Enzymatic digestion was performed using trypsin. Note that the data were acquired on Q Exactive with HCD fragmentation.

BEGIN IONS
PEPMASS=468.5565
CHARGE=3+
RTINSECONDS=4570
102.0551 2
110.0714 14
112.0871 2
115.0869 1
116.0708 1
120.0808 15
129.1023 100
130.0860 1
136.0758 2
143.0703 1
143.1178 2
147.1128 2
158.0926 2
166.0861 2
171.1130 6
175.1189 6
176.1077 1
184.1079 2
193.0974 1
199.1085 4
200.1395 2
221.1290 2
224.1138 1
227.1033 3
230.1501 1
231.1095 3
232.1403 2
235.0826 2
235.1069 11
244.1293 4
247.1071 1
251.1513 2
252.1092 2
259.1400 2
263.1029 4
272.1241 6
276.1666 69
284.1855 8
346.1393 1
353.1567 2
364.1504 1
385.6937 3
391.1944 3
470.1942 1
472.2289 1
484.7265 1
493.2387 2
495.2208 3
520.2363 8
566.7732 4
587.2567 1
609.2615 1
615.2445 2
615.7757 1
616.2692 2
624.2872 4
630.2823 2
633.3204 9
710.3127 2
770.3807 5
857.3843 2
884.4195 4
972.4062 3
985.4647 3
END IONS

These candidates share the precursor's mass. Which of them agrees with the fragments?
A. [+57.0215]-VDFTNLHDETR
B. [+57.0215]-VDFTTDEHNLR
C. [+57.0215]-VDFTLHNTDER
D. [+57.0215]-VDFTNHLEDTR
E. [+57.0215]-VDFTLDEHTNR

D - [+57.0215]-VDFTNHLEDTR. Totals of matched b and y ions: 11 for A, 8 for B, 11 for C, 13 for D and 9 for E.

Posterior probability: 85%
Fragment matches:
y1 175.1189
y2 276.1666
y3 391.1944
y5 633.3204
y6 770.3807
y6++ 385.6937
y8 985.4647
y8++ 493.2387
y9++ 566.7732
y10++ 624.2872
b2 272.1241
b4 520.2363
b7 884.4195
y1-NH3 158.0926
y2-NH3 259.1400
y4-NH3++ 252.1092
y8-NH3++ 484.7265
y10-NH3++ 615.7757
b5-H2O 616.2692
a1 129.1023
a2 244.1293
int(DF-CO) 235.1069
int(HL) 251.1513
int(DF) 263.1029
int(DFT-H2O) 346.1393
int(TNH) 353.1567
int(DFT) 364.1504
int(HLED) 495.2208
immonium E 102.0551
immonium H 110.0714
immonium R-NH3 112.0871
immonium F 120.0808